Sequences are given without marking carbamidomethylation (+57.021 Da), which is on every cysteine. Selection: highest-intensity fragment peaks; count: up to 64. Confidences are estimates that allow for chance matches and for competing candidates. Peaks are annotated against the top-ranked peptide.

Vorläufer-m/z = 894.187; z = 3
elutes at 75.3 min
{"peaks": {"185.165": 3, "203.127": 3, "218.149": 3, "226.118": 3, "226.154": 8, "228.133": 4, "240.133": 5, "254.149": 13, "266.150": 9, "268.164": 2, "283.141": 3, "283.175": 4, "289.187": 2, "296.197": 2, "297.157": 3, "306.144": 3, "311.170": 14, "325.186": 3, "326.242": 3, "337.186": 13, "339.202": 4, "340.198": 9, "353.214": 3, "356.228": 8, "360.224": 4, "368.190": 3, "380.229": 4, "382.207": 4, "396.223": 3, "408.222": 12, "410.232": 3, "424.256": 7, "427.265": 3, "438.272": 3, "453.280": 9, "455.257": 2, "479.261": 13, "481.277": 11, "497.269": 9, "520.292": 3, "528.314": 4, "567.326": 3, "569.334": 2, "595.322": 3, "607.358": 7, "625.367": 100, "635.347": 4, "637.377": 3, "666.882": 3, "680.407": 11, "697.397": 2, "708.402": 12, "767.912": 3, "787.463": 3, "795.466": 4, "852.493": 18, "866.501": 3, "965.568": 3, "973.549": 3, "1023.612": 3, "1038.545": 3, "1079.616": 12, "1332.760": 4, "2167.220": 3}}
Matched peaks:
218.149,y2
289.187,y3
360.224,y4
528.314,y6
625.367,y7
795.466,y9
852.493,y10
1332.760,y16
666.882,y16(2+)
866.501,b11
965.568,b12
1079.616,b14
185.165,a2
228.133,internal VGA
240.133,internal PAA
254.149,internal GVP
266.150,internal PPA
268.164,internal GIP
311.170,internal GVPG
325.186,internal GGIP
337.186,internal PPAA
368.190,internal PGVGG
382.207,internal PAAAA
408.222,internal PPAAA
479.261,internal PPAAAA
481.277,internal PGVGGL
Ranked matches:
1. LVGAAGLGGLGVGGLGVPGVGGLGGIPPAAAAK | strong, 90%
Mods: none
Elemental formula: C121H206N34O34
Share of listed intensity explained: 62%
Bonds covered: 11 of 32
Protein match: Elastin (ELN, P15502)
Location: 703-735
Organism: Homo sapiens
Neutral mass: 2679.539 Da
Peptide ends: one end was not made by the enzyme

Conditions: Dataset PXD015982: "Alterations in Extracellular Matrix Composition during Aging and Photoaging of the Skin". Organism(s): Homo sapiens. Conditions of this sample: material: skin, forearm (sun-exposed); extract: insoluble ECM fraction (CNBr digest). The proteins had been digested by trypsin. Mass spectrometer: LTQ Orbitrap Velos. Fragmentation method: HCD.